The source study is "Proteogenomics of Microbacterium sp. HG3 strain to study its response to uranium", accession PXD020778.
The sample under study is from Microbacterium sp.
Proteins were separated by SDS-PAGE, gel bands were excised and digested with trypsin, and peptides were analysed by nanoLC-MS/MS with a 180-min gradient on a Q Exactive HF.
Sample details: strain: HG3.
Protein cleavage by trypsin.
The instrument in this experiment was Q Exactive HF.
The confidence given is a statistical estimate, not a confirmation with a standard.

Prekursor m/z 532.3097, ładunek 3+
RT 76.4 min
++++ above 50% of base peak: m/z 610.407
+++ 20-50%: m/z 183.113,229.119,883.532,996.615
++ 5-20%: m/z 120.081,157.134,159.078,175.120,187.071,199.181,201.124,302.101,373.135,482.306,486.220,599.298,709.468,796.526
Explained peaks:
159.08  internal DA-CO
187.07  internal DA
201.12  a2
229.12  b2
373.14  internal DADA
486.22  b5
599.30  b6
610.41  y5
709.47  y6
883.53  y8
996.62  y9
Top hit: LDADAILSSVPPLRK
Conf.: 0.90
Competing matches: n/a
Molecular formula: C71H123N19O22; Monoisotopic mass: 1593.9090 Da; Error: -1.1 ppm; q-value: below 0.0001; Observed mass: 1593.907 Da; Order not shown by the fragments: L1-D2, A3-A5, P11-K15